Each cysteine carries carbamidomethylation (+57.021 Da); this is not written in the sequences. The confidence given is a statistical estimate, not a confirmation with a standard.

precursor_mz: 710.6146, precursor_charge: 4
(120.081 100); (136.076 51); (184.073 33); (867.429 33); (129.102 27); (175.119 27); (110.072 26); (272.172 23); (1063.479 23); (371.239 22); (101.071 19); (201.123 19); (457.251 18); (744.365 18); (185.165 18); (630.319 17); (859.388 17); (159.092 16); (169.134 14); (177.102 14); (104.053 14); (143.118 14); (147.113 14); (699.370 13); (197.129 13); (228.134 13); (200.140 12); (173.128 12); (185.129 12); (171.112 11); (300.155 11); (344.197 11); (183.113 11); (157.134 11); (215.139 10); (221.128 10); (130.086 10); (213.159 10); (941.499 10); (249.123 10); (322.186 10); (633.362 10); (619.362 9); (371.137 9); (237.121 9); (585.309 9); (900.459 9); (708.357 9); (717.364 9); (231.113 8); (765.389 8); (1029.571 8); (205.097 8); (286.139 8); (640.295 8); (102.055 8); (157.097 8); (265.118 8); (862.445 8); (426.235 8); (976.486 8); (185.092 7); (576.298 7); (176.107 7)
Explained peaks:
mz,ion
175.12,y1 +R
272.17,y2 +P
371.24,y3 +V
630.32,y6 +GSD
744.37,y7 +N
859.39,y8 +D
1063.48,y10 +GF
265.12,b2 +YT
717.36,b14-H2O++
237.12,a2
101.07,imm. Q
120.08,imm. F
136.08,imm. Y
Best match: YTQSGGVRPFGISTLIVGFDNGSDVPR
ID confidence: 0.90
Alternatives: none close
PTMs: none
Formula: C126H195N35O40
Calculated monoisotopic mass: 2838.4301 Da
Precursor mass error: -0.3 ppm
Protein: Proteasome subunit alpha type (pca-4, U9W2Y4)
Location: 121-147
Precursor neutral mass: 2838.429 Da
Order taken from the database: Y1-T2, Q3-V17, G18-F19, G22-D24

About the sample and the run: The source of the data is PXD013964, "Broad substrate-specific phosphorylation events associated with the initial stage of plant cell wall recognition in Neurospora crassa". The analysed material came from Neurospora crassa. The sample: strain: FGSC 2489; genotype: wild type; medium: Vogel's salts, pre-grown on 2% sucrose; treatment: glucomannodextrins; dose: 2 mM; time: 2 minute. The enzyme used for digestion was trypsin. The instrument in this experiment was Q Exactive.